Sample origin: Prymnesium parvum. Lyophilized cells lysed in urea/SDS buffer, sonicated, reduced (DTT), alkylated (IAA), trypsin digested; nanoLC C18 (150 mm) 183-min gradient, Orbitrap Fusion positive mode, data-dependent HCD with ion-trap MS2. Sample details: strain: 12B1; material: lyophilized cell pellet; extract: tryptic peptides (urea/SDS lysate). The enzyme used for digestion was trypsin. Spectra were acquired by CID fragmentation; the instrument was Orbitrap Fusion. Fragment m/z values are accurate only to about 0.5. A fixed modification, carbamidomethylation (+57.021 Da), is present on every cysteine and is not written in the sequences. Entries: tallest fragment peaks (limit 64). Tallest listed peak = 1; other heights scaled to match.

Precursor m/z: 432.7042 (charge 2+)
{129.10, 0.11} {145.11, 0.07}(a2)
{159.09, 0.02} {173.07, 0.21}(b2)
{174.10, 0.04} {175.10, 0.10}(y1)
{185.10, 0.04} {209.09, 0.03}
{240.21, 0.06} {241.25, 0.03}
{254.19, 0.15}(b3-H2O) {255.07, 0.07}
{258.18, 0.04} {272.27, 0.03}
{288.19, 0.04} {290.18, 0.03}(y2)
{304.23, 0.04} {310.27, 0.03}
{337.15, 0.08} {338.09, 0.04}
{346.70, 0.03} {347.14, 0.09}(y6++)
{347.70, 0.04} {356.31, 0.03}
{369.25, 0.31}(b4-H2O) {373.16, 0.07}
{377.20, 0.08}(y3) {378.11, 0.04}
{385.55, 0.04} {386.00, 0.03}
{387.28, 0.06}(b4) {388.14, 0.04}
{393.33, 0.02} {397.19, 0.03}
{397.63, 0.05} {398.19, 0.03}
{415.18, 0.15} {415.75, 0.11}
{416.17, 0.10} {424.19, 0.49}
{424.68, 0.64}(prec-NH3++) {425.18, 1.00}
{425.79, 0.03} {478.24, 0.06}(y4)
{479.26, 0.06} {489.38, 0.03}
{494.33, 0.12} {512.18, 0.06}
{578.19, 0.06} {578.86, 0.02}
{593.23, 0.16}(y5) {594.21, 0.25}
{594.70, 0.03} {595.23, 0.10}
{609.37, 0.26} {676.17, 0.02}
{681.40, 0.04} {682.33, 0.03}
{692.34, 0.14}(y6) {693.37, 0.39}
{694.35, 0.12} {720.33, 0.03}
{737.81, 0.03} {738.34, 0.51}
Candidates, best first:
1) ATVDTSDR (almost certain)
Monoisotopic mass: 863.3985 Da
Mass error: -5.3 ppm
Observed mass: 863.394 Da